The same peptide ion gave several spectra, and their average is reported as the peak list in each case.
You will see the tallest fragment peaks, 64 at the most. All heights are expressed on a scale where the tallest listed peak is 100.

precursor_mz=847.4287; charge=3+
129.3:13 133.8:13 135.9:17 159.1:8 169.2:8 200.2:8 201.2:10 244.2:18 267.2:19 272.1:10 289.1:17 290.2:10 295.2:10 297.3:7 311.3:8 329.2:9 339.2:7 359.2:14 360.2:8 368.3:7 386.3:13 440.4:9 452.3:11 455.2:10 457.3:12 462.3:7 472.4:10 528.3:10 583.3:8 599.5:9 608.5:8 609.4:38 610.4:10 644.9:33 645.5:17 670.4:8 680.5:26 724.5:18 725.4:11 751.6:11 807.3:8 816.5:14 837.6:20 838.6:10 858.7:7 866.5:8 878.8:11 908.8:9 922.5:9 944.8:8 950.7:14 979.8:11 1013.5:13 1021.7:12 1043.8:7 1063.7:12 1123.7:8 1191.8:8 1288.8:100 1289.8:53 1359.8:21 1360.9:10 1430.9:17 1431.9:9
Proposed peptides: {"FFC[Carbamidomethyl]GAAAADQAAAPGALLLDHLSPR": "99%"}
PTMs: carbamidomethylation on C3
Theoretical neutral mass: 2539.2642 Da
Intensity explained: 59%
Backbone bonds with an ion: 16 of 24
Annotation: a2 (267.2), y2 (272.1), b2 (295.2), y3 (359.2), b3 (455.2), y4 (472.4), b5 (583.3), y5 (609.4), y5 isotope (610.4), y12(2+) (644.9), y13(2+) (680.5), y6 (724.5), y15(2+) (751.6), y7 (837.6), y7 isotope (838.6), y18(2+) or b19(2+) (908.8), y8 (950.7), y20(2+) (979.8), y22(2+) (1043.8), y9 (1063.7), y23(2+) (1123.7), y11 (1191.8), y12 (1288.8), y12 isotope (1289.8), y13 (1359.8), y13 isotope (1360.9), y14 (1430.9), y14 isotope (1431.9)

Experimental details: This one is from Zea mays. MS/MS fragmentation: HCD. Fragments were measured at unit resolution, so match them within 0.5 m/z.